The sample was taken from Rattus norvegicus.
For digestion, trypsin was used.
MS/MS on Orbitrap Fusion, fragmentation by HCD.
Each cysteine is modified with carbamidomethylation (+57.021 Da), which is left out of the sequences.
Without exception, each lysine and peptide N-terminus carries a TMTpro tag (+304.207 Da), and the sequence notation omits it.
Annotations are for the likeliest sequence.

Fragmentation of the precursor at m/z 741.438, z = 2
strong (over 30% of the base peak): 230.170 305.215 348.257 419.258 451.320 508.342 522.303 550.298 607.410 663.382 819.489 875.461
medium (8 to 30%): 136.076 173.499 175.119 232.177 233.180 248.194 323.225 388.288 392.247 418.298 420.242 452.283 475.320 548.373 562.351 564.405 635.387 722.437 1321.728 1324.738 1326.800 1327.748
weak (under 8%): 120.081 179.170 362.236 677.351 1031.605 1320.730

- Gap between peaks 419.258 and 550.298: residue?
  Here the gap is 131.040, a match for methionine (M) with its residue mass of 131.040.

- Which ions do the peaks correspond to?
  y1 = 451.320, y2 = 508.342, y3 = 607.410, y4 = 722.437, y5 = 819.489, b1 = 419.258, b2 = 550.298, b3 = 663.382, b5 = 875.461, a2 = 522.303, a3 = 635.387, intact tag = 305.215

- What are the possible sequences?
  * NMLPDVGK, probability 0.99